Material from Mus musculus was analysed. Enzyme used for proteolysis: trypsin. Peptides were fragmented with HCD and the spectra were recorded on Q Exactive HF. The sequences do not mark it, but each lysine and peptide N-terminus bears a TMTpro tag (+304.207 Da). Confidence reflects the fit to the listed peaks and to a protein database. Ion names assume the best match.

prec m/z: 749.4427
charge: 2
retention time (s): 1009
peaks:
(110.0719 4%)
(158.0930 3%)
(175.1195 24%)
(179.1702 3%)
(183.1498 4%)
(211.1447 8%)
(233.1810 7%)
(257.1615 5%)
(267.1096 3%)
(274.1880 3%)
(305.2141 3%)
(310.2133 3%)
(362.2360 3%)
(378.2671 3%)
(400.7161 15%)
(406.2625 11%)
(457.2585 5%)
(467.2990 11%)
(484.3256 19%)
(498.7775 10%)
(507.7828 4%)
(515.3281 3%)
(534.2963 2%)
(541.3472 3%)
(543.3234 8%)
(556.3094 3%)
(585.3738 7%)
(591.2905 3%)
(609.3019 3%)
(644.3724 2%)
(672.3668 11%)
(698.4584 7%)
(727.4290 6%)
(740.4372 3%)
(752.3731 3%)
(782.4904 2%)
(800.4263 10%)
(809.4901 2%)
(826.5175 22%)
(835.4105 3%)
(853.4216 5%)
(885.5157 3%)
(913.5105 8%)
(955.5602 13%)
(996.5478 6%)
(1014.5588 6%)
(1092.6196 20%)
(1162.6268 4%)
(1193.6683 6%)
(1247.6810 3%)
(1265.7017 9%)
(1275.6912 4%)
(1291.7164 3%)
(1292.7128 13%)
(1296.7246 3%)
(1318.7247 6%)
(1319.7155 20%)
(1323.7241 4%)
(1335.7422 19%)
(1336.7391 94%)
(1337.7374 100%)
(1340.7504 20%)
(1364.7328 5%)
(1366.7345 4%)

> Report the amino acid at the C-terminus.
Arginine, symbol R.

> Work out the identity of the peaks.
175.1195,y1 +R
274.1880,y2 +V
484.3256,y4 +PL
585.3738,y5 +T
698.4584,y6 +L
826.5175,y7 +Q
955.5602,y8 +E
1092.6196,y9 +H
406.2625,b1 +T
543.3234,b2 +H
672.3668,b3 +E
800.4263,b4 +Q
913.5105,b5 +L
457.2585,b5^2
1014.5588,b6 +T
507.7828,b6^2
556.3094,b7^2 +P
158.0930,y1-NH3
257.1615,y2-NH3
467.2990,y4-NH3
809.4901,y7-NH3
996.5478,b6-H2O
498.7775,b6-H2O^2
378.2671,a1
515.3281,a2
644.3724,a3
885.5157,a5
740.4372,precursor-H2O^2
310.2133,int. PLV
110.0719,imm. H
305.2141,cleaved tag

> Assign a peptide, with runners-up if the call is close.
  THEQLTPLVR (near certain)

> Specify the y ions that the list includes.
y1, y2, y4, y5, y6, y7, y8 and y9.

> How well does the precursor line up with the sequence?
theoretical_mz=749.4391; error=+4.9 ppm.

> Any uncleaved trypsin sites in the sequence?
There are none.

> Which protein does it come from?
Apolipoprotein A-II (Apoa2, P09813), residues 68 to 77.